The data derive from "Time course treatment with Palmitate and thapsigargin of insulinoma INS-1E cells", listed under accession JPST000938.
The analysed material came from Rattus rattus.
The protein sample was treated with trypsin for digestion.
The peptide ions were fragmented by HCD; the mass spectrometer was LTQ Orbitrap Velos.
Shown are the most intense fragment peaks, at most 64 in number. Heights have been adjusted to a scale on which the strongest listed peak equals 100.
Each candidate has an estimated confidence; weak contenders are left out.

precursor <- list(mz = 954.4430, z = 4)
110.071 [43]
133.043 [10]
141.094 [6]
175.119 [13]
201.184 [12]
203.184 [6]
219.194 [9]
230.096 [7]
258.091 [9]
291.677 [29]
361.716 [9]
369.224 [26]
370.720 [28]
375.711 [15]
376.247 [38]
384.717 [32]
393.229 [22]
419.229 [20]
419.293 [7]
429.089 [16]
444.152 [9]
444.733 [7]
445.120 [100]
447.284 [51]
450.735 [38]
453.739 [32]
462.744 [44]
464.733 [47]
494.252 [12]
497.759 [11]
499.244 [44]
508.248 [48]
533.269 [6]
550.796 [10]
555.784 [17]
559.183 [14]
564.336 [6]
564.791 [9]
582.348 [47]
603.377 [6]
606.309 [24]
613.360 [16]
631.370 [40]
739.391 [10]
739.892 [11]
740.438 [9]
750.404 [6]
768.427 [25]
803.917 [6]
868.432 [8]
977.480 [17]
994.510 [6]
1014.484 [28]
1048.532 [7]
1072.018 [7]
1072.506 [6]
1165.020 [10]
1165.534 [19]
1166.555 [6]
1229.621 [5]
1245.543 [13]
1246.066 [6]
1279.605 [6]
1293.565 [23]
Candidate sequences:
1. [iTRAQ8plex]-AAPSHC[Carbamidomethyl]SLTPC[Carbamidomethyl]GEDYEEEGLELAPEADGRPPR [high, 98%]
Chemical formula: C153[13C]7H248N45[15N]O58S2 | Calculated mass: 3813.7517 Da | Precursor error: -2.3 ppm | Explained intensity: 68% | Bond coverage: 19 of 31 | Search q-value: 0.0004
Fragment assignments: 175.119 is y1, 369.224 is y3, 582.348 is y5, 291.677 is y5++, 994.510 is y9, 497.759 is y9++, 533.269 is y10++, 739.391 is y14++, 803.917 is y15++, 868.432 is y16++, 1014.484 is y18++, 1072.018 is y19++, 1165.020 is y21++, 1293.565 is y23++, 376.247 is b1, 447.284 is b2, 631.370 is b4, 768.427 is b5, 384.717 is b5++, 464.733 is b6++, 508.248 is b7++, 564.791 is b8++, 1229.621 is b9, 977.480 is y9-NH3, 1048.532 is y10-NH3, 613.360 is b4-H2O, 750.404 is b5-H2O, 375.711 is b5-H2O++, 499.244 is b7-H2O++, 555.784 is b8-H2O++, 606.309 is b9-H2O++, 1245.543 is b20-H2O++, 419.293 is a2, 603.377 is a4, 740.438 is a5, 230.096 is internal-PC[Carbamidomethyl]-CO, 258.091 is internal-PC[Carbamidomethyl], 444.152 is internal-PC[Carbamidomethyl]GE, 559.183 is internal-PC[Carbamidomethyl]GED, 110.071 is imm(H), 133.043 is imm(C(cam)), 739.892 is y14++ 13C, 1072.506 is y19++ 13C, 1165.534 is y21++ 13C